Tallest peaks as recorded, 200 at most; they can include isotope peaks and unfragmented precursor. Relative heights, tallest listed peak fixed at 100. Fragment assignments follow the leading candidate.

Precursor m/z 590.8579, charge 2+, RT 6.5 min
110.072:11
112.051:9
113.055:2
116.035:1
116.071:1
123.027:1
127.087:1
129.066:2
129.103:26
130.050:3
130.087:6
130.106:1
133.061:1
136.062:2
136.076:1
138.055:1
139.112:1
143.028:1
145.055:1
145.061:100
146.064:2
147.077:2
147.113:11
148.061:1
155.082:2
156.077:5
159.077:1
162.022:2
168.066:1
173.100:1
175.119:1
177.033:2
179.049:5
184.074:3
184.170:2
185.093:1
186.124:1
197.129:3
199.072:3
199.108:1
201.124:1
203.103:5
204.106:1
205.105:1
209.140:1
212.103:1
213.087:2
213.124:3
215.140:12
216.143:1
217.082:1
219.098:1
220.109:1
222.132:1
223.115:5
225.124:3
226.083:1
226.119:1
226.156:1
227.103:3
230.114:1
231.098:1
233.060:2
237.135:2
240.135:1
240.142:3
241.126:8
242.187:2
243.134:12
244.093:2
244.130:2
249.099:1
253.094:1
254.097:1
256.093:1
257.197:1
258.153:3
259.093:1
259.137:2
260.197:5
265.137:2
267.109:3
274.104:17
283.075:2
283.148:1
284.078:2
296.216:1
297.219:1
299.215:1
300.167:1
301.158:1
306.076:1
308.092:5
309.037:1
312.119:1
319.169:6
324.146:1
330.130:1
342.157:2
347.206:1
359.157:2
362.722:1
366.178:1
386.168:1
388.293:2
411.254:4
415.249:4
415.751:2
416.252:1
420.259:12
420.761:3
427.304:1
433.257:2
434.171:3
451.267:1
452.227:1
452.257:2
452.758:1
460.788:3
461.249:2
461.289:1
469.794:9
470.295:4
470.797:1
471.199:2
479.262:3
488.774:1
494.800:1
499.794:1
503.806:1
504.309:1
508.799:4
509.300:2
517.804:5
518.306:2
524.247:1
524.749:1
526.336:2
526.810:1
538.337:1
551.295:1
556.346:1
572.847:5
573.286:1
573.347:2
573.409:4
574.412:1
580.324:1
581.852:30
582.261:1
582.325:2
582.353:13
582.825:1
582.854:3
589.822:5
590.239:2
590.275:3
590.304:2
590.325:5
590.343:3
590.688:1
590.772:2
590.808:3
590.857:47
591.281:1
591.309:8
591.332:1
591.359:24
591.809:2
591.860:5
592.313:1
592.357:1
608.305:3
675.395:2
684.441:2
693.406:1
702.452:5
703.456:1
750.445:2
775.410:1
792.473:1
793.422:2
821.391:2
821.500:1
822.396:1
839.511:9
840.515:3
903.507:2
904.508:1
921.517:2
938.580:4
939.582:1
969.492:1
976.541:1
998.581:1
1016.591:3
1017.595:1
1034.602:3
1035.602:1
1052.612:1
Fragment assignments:
110.072 Imm-H
129.103 y1-H2O
130.087 y1-NH3
130.106 y1-H2O+i
147.113 y1
215.140 a2
216.143 a2+i
225.124 b2-H2O
242.187 y2-H2O
243.134 b2
260.197 y2
366.178 int. VHE
388.293 y3
411.254 y7-H2O(2+)
420.259 y7(2+)
420.761 y7(2+)+i
427.304 int. GKKI
451.267 a4
452.227 int. HEGK
452.257 b8-H2O(2+)
452.758 b8-H2O(2+)+i
460.788 y8-H2O(2+)
461.249 b4-H2O
461.289 y8-H2O(2+)+i
469.794 y8(2+)
470.295 y8(2+)+i
470.797 y8(2+)+2i
479.262 b4
508.799 b9-H2O(2+)
509.300 b9-H2O(2+)+i
517.804 b9(2+)
518.306 b9(2+)+i
526.336 y9(2+)
573.409 y5
574.412 y5+i
581.852 prec-H2O(2+)
582.353 prec-H2O(2+)+i
582.854 prec-H2O(2+)+2i
590.857 prec(2+)
608.305 b5
684.441 y6-H2O
702.452 y6
703.456 y6+i
775.410 b7-H2O
793.422 b7
821.500 y7-H2O
839.511 y7
840.515 y7+i
903.507 b8-H2O
904.508 b8-H2O+i
921.517 b8
938.580 y8
939.582 y8+i
1016.591 b9-H2O
1017.595 b9-H2O+i
1034.602 b9
1035.602 b9+i
Proposed sequence: EIVHEGKKIK (secure, 99%)
Modified residues: none
Elemental formula: C53H93N15O15
Error: +3.1 ppm
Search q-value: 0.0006
From protein: Fatty acid-binding protein, liver (Fabp1, P12710)
Residues: 40-49
Species: Mus musculus
Observed mass: 1179.701 Da
Residues the ladder does not order: G6-K7

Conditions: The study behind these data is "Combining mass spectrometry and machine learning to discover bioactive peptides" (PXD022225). The biological source of the sample is Mus musculus. Protease: none. Note that fragmentation was by HCD.